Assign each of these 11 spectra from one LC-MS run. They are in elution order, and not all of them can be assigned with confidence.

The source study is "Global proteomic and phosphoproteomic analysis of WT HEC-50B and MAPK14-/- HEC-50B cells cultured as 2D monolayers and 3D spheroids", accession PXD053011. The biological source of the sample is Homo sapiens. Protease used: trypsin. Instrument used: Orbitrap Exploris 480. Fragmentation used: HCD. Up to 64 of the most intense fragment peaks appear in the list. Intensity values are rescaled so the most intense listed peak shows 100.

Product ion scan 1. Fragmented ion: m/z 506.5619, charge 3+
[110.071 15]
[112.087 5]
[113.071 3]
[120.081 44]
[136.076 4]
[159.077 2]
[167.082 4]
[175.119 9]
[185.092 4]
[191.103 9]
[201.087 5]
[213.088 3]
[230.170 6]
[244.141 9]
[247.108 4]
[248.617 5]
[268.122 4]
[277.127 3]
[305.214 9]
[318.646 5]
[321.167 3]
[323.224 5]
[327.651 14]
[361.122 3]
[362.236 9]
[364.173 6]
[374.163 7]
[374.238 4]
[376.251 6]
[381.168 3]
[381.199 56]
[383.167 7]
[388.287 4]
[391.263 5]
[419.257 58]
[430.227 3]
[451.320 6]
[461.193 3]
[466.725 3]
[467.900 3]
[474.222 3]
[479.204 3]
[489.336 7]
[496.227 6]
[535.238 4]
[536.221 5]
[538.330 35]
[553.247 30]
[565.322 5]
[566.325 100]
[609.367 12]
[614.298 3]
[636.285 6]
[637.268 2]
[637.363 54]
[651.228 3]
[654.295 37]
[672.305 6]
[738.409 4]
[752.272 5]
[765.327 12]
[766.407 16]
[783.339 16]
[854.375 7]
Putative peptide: [+304.2071]-GGFAETGDHS[+79.9663]R
Probability correct: 99%
Calculated monoisotopic mass: 1516.6632 Da
Protein's organism: Homo sapiens
Neutral mass: 1516.664 Da
Peak labels: 566.325 is b3 | 419.257 is b2 | 381.199 is y3-H3PO4 | 637.363 is b4 | 120.081 is imm F | 654.295 is y6-H3PO4 | 538.330 is a3 | 553.247 is y5-H3PO4 | 766.407 is b5 | 783.339 is y7-H3PO4 | 110.071 is imm H | 327.651 is y6-H3PO4²⁺ | 609.367 is a4 | 244.141 is y2-H3PO4 | 305.214 is tag ion | 191.103 is y3-H3PO4²⁺ | 362.236 is b1 | 175.119 is y1 | 854.375 is y8-H3PO4 | 496.227 is y4-H3PO4 | 201.087 is internal-AE | 248.617 is y4-H3PO4²⁺ | 391.263 is a2 | 752.272 is y6 | 112.087 is imm R-NH3 | 738.409 is a5 | 277.127 is y5-H3PO4²⁺ | 651.228 is y5 | 159.077 is internal-TG

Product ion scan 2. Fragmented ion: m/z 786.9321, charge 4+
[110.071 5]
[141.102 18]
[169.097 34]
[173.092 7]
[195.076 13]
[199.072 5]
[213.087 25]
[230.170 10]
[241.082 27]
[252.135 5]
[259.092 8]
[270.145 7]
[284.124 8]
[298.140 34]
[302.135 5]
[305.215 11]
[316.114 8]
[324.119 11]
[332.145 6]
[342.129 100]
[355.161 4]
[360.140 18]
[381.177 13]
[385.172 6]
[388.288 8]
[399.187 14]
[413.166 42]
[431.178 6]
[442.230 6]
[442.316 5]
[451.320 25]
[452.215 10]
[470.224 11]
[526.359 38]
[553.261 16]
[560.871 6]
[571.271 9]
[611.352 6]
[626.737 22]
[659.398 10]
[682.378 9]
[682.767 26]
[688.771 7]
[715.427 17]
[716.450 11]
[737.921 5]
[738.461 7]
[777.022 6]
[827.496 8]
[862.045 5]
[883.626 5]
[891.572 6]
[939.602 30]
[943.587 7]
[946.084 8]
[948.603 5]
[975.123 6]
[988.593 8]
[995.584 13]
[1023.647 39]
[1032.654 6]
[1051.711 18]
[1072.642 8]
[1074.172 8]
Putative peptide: [+42.0106]-SETAPAETATPAPVEK[+304.2071]S[+79.9663]PAK[+304.2071]K[+304.2071]
Probability correct: 99%
Calculated monoisotopic mass: 3143.6937 Da
Protein's organism: Homo sapiens
Neutral mass: 3143.699 Da
Peak labels: 342.129 is b3-H2O | 413.166 is b4-H2O | 1023.647 is y11-H3PO4²⁺ | 526.359 is y4²⁺ | 298.140 is internal-PAE | 169.097 is internal-AP | 939.602 is y9-H3PO4²⁺ | 241.082 is b2-H2O | 451.320 is y1 | 1051.711 is y4 | 141.102 is internal-AP-CO | 360.140 is b3 | 715.427 is y11³⁺ | 399.187 is internal-ETAP | 305.215 is tag ion | 470.224 is internal-PAETA | 659.398 is y9³⁺ | 571.271 is internal-PAETAT | 1074.172 is y12-H3PO4²⁺ | 988.593 is y9²⁺ | 259.092 is b2 | 1072.642 is y11²⁺ | 284.124 is internal-ETA-H2O | 270.145 is internal-TAP | 173.092 is internal-TA | 975.123 is y10-H3PO4²⁺ | 332.145 is a3 | 560.871 is y5-H3PO4²⁺ | 777.022 is y6-H3PO4²⁺ | 431.178 is b4 | 302.135 is internal-ETA | 883.626 is y2 | 442.316 is y2²⁺ | 252.135 is internal-TAP-H2O

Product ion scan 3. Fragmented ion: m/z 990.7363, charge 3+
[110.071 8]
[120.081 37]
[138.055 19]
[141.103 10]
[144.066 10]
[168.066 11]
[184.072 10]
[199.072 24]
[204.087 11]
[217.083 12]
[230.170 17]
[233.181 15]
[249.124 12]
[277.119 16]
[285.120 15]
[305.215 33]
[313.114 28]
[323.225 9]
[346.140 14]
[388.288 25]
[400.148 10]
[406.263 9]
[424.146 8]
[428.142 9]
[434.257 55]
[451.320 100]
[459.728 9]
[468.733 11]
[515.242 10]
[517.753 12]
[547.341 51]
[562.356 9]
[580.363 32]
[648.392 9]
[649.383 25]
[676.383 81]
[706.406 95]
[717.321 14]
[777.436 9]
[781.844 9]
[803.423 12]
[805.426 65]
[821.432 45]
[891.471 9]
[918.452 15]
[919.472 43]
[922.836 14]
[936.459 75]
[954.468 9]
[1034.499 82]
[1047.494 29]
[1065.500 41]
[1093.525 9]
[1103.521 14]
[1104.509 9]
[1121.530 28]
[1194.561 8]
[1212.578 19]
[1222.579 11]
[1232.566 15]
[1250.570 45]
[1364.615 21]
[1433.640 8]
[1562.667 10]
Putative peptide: [+304.2071]-ELEENDSENS[+79.9663]EFEDDGS[+79.9663]EK[+304.2071]
Probability correct: 99%
Calculated monoisotopic mass: 2969.1873 Da
Protein's organism: Homo sapiens
Neutral mass: 2969.187 Da
Peak labels: 451.320 is y1 | 706.406 is y4-H3PO4 | 1034.499 is b6 | 676.383 is b3 | 936.459 is y6-H3PO4 | 805.426 is b4 | 434.257 is b1 | 547.341 is b2 | 821.432 is y5-H3PO4 | 1250.570 is b8 | 919.472 is b5 | 1065.500 is y7-H3PO4 | 120.081 is imm F | 305.215 is tag ion | 580.363 is y2 | 1121.530 is b7 | 649.383 is y3-H3PO4 | 199.072 is internal-SE-H2O | 1364.615 is b9 | 1212.578 is y8-H3PO4 | 277.119 is internal-EF | 1232.566 is b8-H2O | 1103.521 is b7-H2O | 217.083 is internal-SE | 249.124 is internal-EF-CO | 1222.579 is a8 | 468.733 is y6-H3PO4²⁺ | 1562.667 is b11-H3PO4 | 648.392 is a3 | 562.356 is y2-H2O | 891.471 is a5 | 1104.509 is b7-NH3 | 406.263 is a1 | 777.436 is a4 | 1433.640 is b10-H3PO4

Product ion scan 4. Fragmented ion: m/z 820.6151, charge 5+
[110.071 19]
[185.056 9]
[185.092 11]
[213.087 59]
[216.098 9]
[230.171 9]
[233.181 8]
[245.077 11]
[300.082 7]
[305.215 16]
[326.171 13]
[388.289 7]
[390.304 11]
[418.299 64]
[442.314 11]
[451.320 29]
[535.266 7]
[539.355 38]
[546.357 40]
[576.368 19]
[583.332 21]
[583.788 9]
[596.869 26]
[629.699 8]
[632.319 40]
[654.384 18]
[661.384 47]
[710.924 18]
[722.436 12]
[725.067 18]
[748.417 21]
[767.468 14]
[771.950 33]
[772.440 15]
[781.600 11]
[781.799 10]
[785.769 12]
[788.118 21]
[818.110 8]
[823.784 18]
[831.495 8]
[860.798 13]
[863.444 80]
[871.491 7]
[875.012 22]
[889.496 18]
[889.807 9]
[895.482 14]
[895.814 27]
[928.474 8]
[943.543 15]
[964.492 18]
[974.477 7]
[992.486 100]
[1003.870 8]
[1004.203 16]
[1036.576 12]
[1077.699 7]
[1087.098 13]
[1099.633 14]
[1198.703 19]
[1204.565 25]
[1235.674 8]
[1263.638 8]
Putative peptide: [+304.2071]-IQDSDEPDLS[+79.9663]QNSITGEHSQLLDDGHK[+304.2071]K[+304.2071]
Probability correct: 55%
Close rivals: [+304.2071]-IQDSDEPDLSQNS[+79.9663]ITGEHSQLLDDGHK[+304.2071]K[+304.2071] (prob. 40%)
Positional isomers that this scan does not fully resolve.
Protein's organism: Homo sapiens
Neutral mass: 4098.039 Da
Peak labels for the leading candidate: 992.486 is b6 | 863.444 is b5 | 418.299 is b1 | 213.087 is internal-PD | 661.384 is b3 | 546.357 is b2 | 539.355 is y4²⁺ | 451.320 is y1 | 596.869 is y5²⁺ | 1204.565 is b8 | 875.012 is y10²⁺ | 748.417 is b4 | 110.071 is imm H | 964.492 is a6 | 710.924 is y7²⁺ | 725.067 is y14³⁺ | 654.384 is y6²⁺ | 305.215 is tag ion | 943.543 is y11²⁺ | 767.468 is y8²⁺ | 326.171 is internal-PDL | 1087.098 is y14²⁺ | 1036.576 is y13²⁺ | 245.077 is internal-DE | 390.304 is a1 | 442.314 is y2²⁺ | 185.092 is internal-PD-CO | 216.098 is internal-SQ | 831.495 is y9²⁺ | 1235.674 is y17-NH3²⁺ | 1077.699 is y4 | 974.477 is b6-H2O

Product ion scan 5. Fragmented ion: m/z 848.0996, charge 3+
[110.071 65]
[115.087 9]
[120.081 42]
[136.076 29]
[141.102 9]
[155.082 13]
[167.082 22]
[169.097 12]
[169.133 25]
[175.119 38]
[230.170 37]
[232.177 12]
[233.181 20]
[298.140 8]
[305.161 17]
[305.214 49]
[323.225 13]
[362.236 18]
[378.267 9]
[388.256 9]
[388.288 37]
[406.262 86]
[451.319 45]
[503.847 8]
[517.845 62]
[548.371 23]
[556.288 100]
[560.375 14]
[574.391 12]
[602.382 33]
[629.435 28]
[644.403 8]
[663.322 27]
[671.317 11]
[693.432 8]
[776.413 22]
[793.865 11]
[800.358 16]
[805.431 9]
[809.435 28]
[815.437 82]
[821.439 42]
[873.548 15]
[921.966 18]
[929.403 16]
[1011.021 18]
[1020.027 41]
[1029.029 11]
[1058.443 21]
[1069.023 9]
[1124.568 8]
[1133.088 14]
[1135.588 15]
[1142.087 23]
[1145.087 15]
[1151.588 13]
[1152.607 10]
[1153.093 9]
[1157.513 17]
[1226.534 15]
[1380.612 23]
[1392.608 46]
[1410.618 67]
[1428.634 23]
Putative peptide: [+304.2071]-TPVK[+304.2071]PSS[+79.9663]VEEEDSFFR
Probability correct: 90%
Close rivals: [+304.2071]-TPVK[+304.2071]PS[+79.9663]SVEEEDSFFR (prob. 5%)
Positional isomers that this scan does not fully resolve.
Calculated monoisotopic mass: 2541.2649 Da
Protein's organism: Homo sapiens
Neutral mass: 2541.277 Da
Peak labels for the leading candidate: 556.288 is y4 | 406.262 is b1 | 815.437 is precursor-H3PO4³⁺ | 1410.618 is y12-H3PO4 | 517.845 is b4²⁺ | 305.214 is tag ion | 120.081 is imm F | 1020.027 is y15-H3PO4²⁺ | 175.119 is y1 | 602.382 is b3 | 629.435 is internal-PVK[+304.2071] | 1058.443 is y8 | 921.966 is y13-H3PO4²⁺ | 1157.513 is y9 | 305.161 is y2-NH3 | 929.403 is y7 | 800.358 is y6 | 1135.588 is b15-H3PO4²⁺ | 1226.534 is y10-H3PO4 | 574.391 is a3 | 671.317 is y5 | 378.267 is a1 | 644.403 is b7-H3PO4²⁺

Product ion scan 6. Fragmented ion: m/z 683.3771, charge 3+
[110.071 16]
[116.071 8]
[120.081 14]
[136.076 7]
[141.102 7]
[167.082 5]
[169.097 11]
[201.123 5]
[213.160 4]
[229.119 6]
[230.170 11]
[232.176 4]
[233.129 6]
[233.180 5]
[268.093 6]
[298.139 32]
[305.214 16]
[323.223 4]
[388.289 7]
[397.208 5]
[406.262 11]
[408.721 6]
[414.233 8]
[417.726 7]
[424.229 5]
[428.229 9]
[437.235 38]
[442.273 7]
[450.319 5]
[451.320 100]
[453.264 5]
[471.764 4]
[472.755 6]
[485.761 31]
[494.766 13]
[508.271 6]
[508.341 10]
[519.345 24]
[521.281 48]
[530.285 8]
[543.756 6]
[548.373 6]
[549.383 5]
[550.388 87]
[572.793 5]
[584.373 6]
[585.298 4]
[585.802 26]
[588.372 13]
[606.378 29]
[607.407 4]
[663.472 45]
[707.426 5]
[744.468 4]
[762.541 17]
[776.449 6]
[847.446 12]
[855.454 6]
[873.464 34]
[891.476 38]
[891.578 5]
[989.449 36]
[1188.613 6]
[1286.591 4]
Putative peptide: [+304.2071]-TISTS[+79.9663]DPAEVLVK[+304.2071]
Probability correct: 95%
Calculated monoisotopic mass: 2047.1099 Da
Protein's organism: Homo sapiens
Neutral mass: 2047.109 Da
Peak labels: 451.320 is y1 | 550.388 is y2 | 663.472 is y3 | 891.476 is b6-H3PO4 | 989.449 is b6 | 298.139 is internal-PAE | 606.378 is b3 | 519.345 is b2 | 762.541 is y4 | 305.214 is tag ion | 588.372 is b3-H2O | 169.097 is internal-PA | 406.262 is b1 | 141.102 is internal-PA-CO | 1188.613 is b9-H3PO4 | 229.119 is internal-EV | 776.449 is b5-H3PO4 | 707.426 is b4 | 397.208 is internal-PAEV | 201.123 is internal-IS | 891.578 is y5 | 213.160 is internal-VL | 1286.591 is b9

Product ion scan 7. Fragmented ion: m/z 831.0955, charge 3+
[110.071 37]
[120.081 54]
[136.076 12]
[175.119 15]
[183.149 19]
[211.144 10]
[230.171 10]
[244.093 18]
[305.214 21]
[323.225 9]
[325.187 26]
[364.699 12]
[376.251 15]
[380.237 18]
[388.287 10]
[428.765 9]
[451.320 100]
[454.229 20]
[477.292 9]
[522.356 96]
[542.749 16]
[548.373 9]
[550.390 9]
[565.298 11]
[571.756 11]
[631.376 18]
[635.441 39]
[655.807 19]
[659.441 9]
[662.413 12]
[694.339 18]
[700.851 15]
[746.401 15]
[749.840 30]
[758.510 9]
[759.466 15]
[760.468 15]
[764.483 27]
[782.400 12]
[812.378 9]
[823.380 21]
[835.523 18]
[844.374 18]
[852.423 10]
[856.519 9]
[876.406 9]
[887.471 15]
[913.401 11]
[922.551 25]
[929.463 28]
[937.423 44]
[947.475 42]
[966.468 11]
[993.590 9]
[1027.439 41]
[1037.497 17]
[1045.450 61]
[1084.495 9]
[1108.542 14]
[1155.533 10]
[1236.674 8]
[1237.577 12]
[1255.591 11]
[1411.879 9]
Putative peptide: [+304.2071]-ASS[+79.9663]VDSNPLNEASAELAK[+304.2071]
Probability correct: 55%
Close rivals: [+304.2071]-AS[+79.9663]SVDSNPLNEASAELAK[+304.2071] (prob. 30%)
Positional isomers that this scan does not fully resolve.
Protein's organism: Homo sapiens
Neutral mass: 2490.265 Da
Peak labels for the leading candidate: 451.320 is y1 | 522.356 is y2 | 1045.450 is b7 | 947.475 is b7-H3PO4 | 1027.439 is b7-H2O | 635.441 is y3 | 764.483 is y4 | 325.187 is internal-NPL | 922.551 is y6 | 305.214 is tag ion | 454.229 is internal-PLNE | 183.149 is internal-PL-CO | 631.376 is b4-H3PO4 | 244.093 is internal-NE | 844.374 is b5 | 835.523 is y5 | 376.251 is b1 | 746.401 is b5-H3PO4 | 1237.577 is b9-H2O | 1255.591 is b9 | 913.401 is b6-H2O | 211.144 is internal-PL | 993.590 is y7 | 1236.674 is y9

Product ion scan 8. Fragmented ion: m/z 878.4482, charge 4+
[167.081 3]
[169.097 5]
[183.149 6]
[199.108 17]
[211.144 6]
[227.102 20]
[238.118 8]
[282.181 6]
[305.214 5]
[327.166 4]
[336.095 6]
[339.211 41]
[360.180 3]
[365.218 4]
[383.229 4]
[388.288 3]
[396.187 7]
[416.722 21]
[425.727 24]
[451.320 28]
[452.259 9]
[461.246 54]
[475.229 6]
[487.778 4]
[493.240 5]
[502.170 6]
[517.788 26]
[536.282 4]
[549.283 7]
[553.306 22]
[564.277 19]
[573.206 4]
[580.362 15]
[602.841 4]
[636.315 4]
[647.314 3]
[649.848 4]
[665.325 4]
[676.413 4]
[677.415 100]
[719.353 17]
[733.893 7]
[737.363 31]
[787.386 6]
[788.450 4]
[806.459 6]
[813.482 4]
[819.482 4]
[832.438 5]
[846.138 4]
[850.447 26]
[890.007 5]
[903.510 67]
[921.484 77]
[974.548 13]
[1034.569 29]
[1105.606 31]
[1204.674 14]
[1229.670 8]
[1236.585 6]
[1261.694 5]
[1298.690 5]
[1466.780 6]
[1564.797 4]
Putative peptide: [+304.2071]-EDSTLALAVGSESPLATPAS[+79.9663]PSAAPEPEK[+304.2071]
Probability correct: 98%
Calculated monoisotopic mass: 3509.7675 Da
Protein's organism: Homo sapiens
Neutral mass: 3509.764 Da
Peak labels: 677.415 is y3 | 921.484 is b6 | 903.510 is y5 | 339.211 is y3²⁺ | 737.363 is b4 | 1105.606 is b8 | 1034.569 is b7 | 451.320 is y1 | 850.447 is b5 | 227.102 is internal-PE | 199.108 is internal-TP | 719.353 is b4-H2O | 580.362 is y2 | 1204.674 is b9 | 974.548 is y6 | 452.259 is y5²⁺ | 1229.670 is y9 | 733.893 is y12-H3PO4²⁺ | 549.283 is b2 | 806.459 is y4 | 282.181 is internal-PLA | 1466.780 is y12-H3PO4 | 211.144 is internal-PL | 336.095 is internal-PAS[+79.9663] | 183.149 is internal-PL-CO | 1298.690 is y10-H3PO4 | 305.214 is tag ion | 169.097 is internal-PA | 1261.694 is b10 | 832.438 is b5-H2O | 1564.797 is b13 | 383.229 is internal-PLAT | 788.450 is y4-H2O | 327.166 is internal-PSAA | 487.778 is y6²⁺ | 636.315 is b3 | 649.848 is y10-H3PO4²⁺

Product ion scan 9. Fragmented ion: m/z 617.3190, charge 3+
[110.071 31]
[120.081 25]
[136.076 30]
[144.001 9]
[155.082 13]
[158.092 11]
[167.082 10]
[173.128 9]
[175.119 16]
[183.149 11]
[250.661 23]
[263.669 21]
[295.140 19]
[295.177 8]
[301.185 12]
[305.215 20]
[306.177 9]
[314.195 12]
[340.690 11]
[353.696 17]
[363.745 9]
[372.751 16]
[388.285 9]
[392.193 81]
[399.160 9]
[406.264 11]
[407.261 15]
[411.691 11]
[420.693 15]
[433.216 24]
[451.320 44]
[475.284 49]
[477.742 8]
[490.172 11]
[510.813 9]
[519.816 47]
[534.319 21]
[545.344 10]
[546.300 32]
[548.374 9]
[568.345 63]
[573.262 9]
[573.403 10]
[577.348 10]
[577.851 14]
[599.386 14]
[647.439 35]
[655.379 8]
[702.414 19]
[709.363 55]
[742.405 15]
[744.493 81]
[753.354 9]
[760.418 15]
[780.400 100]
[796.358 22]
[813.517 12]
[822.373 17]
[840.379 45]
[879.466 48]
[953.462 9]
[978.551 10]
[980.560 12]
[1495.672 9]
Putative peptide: [+304.2071]-TS[+79.9663]PTSLVAYINGSR
Probability correct: 99%
Calculated monoisotopic mass: 1848.9307 Da
Protein's organism: Homo sapiens
Neutral mass: 1848.935 Da
Peak labels: 780.400 is y7 | 709.363 is y6 | 475.284 is b2-H3PO4 | 879.466 is y8 | 840.379 is b5-H2O | 546.300 is y5 | 136.076 is imm Y | 433.216 is y4 | 305.215 is tag ion | 175.119 is y1 | 760.418 is b5-H3PO4 | 158.092 is y1-NH3 | 406.264 is b1 | 573.262 is b2 | 753.354 is b4-H2O | 953.462 is b6-H2O

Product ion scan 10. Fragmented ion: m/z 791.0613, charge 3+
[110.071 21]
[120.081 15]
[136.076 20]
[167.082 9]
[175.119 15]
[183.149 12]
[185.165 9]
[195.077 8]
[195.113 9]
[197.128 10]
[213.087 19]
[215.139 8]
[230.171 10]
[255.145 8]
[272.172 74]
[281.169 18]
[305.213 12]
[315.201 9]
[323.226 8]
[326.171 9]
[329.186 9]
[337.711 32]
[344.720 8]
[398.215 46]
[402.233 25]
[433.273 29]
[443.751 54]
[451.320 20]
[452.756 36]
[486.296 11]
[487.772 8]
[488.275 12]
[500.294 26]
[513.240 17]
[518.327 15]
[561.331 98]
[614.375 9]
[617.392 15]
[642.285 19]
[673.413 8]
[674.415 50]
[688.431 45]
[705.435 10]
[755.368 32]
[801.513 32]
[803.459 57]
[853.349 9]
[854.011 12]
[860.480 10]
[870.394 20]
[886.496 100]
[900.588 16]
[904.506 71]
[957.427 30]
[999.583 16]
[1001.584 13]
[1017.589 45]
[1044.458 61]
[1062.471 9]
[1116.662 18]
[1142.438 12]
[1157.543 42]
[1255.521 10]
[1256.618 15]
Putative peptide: [+304.2071]-QQLETLVLSSDLEDGS[+79.9663]PR
Probability correct: 99%
Calculated monoisotopic mass: 2370.1640 Da
Protein's organism: Homo sapiens
Neutral mass: 2370.162 Da
Peak labels: 886.496 is b5-H2O | 561.331 is b2 | 272.172 is y2 | 904.506 is b5 | 1044.458 is y10-H3PO4 | 803.459 is b4 | 674.415 is b3 | 398.215 is y4-H3PO4 | 1017.589 is b6 | 1157.543 is y11-H3PO4 | 755.368 is y7-H3PO4 | 957.427 is y9-H3PO4 | 433.273 is b1 | 870.394 is y8-H3PO4 | 642.285 is y6-H3PO4 | 1116.662 is b7 | 513.240 is y5-H3PO4 | 999.583 is b6-H2O | 1256.618 is y12-H3PO4 | 175.119 is y1 | 1142.438 is y10 | 305.213 is tag ion | 197.128 is internal-TL-H2O | 1255.521 is y11 | 853.349 is y7 | 255.145 is y2-NH3 | 215.139 is internal-TL

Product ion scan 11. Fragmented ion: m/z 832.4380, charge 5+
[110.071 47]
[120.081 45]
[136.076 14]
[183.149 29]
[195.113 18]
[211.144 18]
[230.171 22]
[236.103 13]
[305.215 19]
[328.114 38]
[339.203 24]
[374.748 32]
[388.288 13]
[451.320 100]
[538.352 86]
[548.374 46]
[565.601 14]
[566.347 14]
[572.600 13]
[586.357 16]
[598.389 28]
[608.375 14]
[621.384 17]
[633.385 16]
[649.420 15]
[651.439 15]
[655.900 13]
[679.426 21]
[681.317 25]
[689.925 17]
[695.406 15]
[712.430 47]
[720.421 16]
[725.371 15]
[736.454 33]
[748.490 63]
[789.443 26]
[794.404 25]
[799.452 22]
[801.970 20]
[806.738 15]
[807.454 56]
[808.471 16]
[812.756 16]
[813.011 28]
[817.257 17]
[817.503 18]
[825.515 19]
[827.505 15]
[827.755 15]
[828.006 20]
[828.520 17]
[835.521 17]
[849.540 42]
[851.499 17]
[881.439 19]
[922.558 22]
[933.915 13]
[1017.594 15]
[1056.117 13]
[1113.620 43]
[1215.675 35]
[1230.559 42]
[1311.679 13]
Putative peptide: [+304.2071]-GISASSPLQTSLVRPAGLADFGPSSASS[+79.9663]PLSSPLSK[+304.2071]
Probability correct: 45%
Close rivals: [+304.2071]-GISASSPLQTSLVRPAGLADFGPSSAS[+79.9663]SPLSSPLSK[+304.2071] (prob. 20%); [+304.2071]-GISASSPLQTSLVRPAGLADFGPSS[+79.9663]ASSPLSSPLSK[+304.2071] (prob. 10%); [+304.2071]-GISASSPLQTSLVRPAGLADFGPS[+79.9663]SASSPLSSPLSK[+304.2071] (prob. 10%)
Positional isomers that this scan does not fully resolve.
Protein's organism: Homo sapiens
Neutral mass: 4157.154 Da
Peak labels for the leading candidate: 451.320 is y1 | 538.352 is y2 | 748.490 is y4 | 807.454 is b6 | 120.081 is imm F | 1113.620 is b20²⁺ | 1215.675 is b22²⁺ | 374.748 is y4²⁺ | 789.443 is b6-H2O | 339.203 is internal-PLQ | 922.558 is y6 | 305.215 is tag ion | 817.503 is y5-H2O | 851.499 is b14²⁺ | 835.521 is y5 | 720.421 is b5 | 633.385 is b4 | 651.439 is y3 | 1017.594 is b8 | 1056.117 is b19²⁺